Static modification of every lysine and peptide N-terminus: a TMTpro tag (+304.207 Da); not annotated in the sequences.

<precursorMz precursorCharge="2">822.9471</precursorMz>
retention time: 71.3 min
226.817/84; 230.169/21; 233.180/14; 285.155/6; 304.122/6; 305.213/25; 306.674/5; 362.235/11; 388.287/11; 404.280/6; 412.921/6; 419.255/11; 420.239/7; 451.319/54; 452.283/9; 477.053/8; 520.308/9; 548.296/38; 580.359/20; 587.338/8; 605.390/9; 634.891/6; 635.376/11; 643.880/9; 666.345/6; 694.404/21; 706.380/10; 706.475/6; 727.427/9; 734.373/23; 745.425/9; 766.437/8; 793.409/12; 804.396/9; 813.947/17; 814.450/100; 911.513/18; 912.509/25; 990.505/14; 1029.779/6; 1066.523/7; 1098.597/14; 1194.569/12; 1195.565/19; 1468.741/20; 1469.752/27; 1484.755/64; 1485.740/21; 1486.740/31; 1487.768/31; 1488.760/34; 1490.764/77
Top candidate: GGEWSPFEK
How sure: 0.95
Formula: C64[13C]14H115N13[15N]4O21; Error: -0.5 ppm; Bonds covered: 7 of 8; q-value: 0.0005; Protein: Polyketide cyclase (Bd3674, Q6MH82); Residues: 52-60; Measured neutral mass: 1643.880 Da
Peak identities: y1 (451.319); y2 (580.359); y3 (727.427); y5 (911.513); b1 (362.235); b2 (419.255); b3 (548.296); b4 (734.373); b8 (1194.569); a3 (520.308); a4 (706.380); parent-H2O++ (813.947); cleaved tag (305.213)

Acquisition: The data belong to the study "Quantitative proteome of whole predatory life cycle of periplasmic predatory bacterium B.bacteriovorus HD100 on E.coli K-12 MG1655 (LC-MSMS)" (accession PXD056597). The biological source of the sample is Bdellovibrio bacteriovorus HD100. The digesting enzyme was trypsin. Run on Orbitrap Fusion Lumos.